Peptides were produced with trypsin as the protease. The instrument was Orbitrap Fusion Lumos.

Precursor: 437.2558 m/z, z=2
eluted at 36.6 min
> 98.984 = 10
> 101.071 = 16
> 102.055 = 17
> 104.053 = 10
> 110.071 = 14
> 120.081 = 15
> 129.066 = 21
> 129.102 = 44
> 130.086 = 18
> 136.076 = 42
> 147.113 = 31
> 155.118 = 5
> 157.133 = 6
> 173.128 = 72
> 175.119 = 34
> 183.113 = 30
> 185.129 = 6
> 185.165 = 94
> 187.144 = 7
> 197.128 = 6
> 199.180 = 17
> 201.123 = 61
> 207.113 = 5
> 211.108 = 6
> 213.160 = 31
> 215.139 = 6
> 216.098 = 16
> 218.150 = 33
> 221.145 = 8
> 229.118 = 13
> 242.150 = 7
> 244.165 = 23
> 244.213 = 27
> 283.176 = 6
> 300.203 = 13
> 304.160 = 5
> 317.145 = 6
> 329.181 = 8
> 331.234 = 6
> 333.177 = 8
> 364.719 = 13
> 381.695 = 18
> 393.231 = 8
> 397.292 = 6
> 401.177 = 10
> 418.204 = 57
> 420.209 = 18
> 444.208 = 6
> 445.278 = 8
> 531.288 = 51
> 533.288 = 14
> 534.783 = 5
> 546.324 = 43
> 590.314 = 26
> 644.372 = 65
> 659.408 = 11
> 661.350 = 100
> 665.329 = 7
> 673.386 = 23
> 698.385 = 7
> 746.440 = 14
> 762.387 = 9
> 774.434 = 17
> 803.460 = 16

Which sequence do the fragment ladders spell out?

The precursor m/z of 437.2558 at charge 2+ translates to a neutral mass of 872.497 Da.

y series, C-terminal residue first, counted from water plus a proton (19.018):
y1 147.113: +128.095 = K
y2 218.150: +71.037 = A
y3 333.177: +115.027 = D
y4 420.209: +87.032 = S
y5 533.288: +113.079 = L/I
y6 590.314: +57.026 = G
y7 661.350: +71.036 = A
y8 774.434: +113.084 = L/I
From the last y ion up to MH+: 99.07 = V

matched_peptide = VLAGISDAK; calculated_mass = 872.497 Da. Telling L from I takes more than these masses.

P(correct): 99%
Explained peaks:
y7: 661.35
a2: 185.17
y2-NH3: 201.12
y1-H2O: 129.10
y2: 218.15
b2: 213.16
y1: 147.11
y6: 590.31
y4: 420.21
y1-NH3: 130.09
y8: 774.43
y5: 533.29
int(AGIS): 329.18
y3: 333.18
int(LAG): 242.15